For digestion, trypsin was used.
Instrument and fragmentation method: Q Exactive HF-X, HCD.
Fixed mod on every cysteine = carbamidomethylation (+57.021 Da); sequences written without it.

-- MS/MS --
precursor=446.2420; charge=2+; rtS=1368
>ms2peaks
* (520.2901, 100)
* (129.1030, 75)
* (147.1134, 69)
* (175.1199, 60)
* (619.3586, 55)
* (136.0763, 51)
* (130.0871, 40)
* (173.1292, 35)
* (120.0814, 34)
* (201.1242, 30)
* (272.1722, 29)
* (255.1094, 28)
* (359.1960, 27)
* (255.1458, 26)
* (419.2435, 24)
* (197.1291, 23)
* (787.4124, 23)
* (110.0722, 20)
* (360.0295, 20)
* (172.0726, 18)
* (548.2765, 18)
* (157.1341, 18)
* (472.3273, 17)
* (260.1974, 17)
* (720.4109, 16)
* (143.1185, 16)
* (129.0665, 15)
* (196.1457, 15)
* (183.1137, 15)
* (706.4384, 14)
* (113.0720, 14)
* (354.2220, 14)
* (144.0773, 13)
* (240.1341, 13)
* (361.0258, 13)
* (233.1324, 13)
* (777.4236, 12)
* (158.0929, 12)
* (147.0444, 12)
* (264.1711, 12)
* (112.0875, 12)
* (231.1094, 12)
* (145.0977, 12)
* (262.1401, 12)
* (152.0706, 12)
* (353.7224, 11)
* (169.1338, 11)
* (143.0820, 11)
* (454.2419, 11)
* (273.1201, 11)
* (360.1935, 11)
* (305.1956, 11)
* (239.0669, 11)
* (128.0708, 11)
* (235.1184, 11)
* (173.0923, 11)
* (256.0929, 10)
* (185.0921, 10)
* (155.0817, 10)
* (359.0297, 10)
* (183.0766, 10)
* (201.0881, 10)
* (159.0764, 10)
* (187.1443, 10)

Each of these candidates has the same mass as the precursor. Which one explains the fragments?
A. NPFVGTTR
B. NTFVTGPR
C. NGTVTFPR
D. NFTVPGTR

Pick C, NGTVTFPR.

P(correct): 99%
Annotation:
ion	m/z
y1	175.1199
y2	272.1722
y3	419.2435
y4	520.2901
y5	619.3586
y6	720.4109
y7	777.4236
b2	172.0726
b3	273.1201
y1-NH3	158.0929
y2-NH3	255.1458
b3-H2O	255.1094
b3-NH3	256.0929
a2	144.0773
int. GTVT	359.1960
Imm-R-NH3	112.0875
Imm-F	120.0814